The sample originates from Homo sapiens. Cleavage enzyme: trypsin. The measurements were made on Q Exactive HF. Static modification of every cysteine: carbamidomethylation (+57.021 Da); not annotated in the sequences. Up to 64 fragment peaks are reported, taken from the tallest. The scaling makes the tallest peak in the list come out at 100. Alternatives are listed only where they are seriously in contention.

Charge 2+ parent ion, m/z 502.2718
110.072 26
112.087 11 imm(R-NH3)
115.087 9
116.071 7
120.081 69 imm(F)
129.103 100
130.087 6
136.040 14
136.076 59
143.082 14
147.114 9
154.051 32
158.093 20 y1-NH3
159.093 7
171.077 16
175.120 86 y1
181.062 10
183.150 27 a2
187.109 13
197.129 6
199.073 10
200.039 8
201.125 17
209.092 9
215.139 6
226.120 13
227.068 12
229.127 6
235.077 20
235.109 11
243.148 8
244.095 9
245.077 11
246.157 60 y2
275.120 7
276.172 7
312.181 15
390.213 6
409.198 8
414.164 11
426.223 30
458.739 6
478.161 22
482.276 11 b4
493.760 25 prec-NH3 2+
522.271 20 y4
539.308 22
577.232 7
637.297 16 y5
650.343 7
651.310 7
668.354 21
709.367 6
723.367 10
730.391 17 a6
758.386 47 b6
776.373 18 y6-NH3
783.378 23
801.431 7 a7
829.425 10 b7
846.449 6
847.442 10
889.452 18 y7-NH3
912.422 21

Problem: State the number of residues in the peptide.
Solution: Number of residues: 8.

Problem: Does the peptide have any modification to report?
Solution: The answer is no.

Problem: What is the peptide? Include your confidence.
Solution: PIRDFEAR
Estimated probability: 95%

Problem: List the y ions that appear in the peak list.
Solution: y1, y2, y4 and y5.